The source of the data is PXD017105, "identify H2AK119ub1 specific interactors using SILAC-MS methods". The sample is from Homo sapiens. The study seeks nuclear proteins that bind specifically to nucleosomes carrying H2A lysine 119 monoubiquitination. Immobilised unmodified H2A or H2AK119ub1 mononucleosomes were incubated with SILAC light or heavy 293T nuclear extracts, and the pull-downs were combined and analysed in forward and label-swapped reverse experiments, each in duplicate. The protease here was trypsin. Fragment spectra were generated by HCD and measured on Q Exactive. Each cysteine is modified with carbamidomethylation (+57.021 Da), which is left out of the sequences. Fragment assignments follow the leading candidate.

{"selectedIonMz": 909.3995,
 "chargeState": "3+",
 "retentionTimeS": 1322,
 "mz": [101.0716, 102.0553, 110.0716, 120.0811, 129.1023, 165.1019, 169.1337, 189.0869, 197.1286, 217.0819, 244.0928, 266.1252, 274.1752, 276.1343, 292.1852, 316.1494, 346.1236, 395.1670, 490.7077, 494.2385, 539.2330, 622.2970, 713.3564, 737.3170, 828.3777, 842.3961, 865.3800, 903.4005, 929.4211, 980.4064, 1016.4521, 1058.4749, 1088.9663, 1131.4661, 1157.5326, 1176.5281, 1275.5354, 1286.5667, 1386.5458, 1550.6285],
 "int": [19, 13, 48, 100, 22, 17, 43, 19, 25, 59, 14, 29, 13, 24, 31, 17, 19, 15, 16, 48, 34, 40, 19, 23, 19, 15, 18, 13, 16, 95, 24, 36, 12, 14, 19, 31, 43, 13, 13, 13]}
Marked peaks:
mz,ion
101.0716,imm Q
102.0553,imm E
110.0716,imm H
120.0811,imm F
169.1337,internal-PV-28
197.1286,internal-PV
244.0928,internal-QD
266.1252,b2
274.1752,y2-18
276.1343,internal-FQ
292.1852,y2
395.1670,b3
490.7077,b8^2
494.2385,b4
539.2330,b9^2
622.2970,b5
737.3170,b6
842.3961,y7
865.3800,b7
903.4005,parent-18^3
929.4211,y8
980.4064,b8
1016.4521,y9
1176.5281,b10
1275.5354,y12
Best candidate: HQEVQDQDPVFQGSDSSGYQSDHK(+8.01) [99%]
Chemical formula: C107[13C]6H164N32[15N]2O45 | Calculated monoisotopic mass: 2725.1732 Da | Bond coverage: 14 of 23 | Protein: DNA-directed RNA polymerase I subunit RPA43 (POLR1F, Q3B726) | Location: 284-307 | Measured neutral mass: 2725.177 Da | Order taken from the database: H1-Q2, F11-Q12, G13-D15, G18-D22, H23-K24